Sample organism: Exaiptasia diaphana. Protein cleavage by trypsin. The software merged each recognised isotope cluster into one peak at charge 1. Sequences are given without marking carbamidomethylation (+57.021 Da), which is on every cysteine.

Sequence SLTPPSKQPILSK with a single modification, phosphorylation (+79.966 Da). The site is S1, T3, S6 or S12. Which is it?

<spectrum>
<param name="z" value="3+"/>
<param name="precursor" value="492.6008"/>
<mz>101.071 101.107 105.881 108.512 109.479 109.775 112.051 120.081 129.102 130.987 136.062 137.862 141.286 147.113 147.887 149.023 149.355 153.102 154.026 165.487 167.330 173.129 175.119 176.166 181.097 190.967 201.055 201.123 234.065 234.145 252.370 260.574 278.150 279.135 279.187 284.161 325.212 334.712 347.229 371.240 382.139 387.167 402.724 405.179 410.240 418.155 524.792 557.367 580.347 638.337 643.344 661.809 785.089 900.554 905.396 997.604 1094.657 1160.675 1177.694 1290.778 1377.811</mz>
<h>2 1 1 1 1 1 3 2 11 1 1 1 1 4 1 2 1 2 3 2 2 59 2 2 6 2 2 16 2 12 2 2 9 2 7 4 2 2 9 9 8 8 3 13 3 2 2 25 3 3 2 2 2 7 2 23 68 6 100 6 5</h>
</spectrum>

T3, not S1, is consistent with b2 at 201.123 and y11++ at 638.337. Ion evidence (b3 at 382.139, y9 at 997.604 and y10 at 1094.657) fits T3, not S6. Judged by y5 at 557.367, y9 at 997.604 and y10 at 1094.657, the fit is to T3 and not to S12. The site is T3: SLT[Phospho]PPSKQPILSK.

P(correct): 0.99
Labelled peaks:
- y11-H3PO4, 1177.694
- y10, 1094.657
- a2, 173.129
- y5, 557.367
- y9, 997.604
- b2, 201.123
- y2, 234.145
- y1-H2O, 129.102
- y3, 347.229
- b3, 382.139
- y5++, 279.187
- y8, 900.554
- y12-H3PO4, 1290.778
- b3-H3PO4, 284.161
- y1, 147.113
- y11++, 638.337
- int PPSK, 410.240
- imm. Q, 101.071
- imm. K, 101.107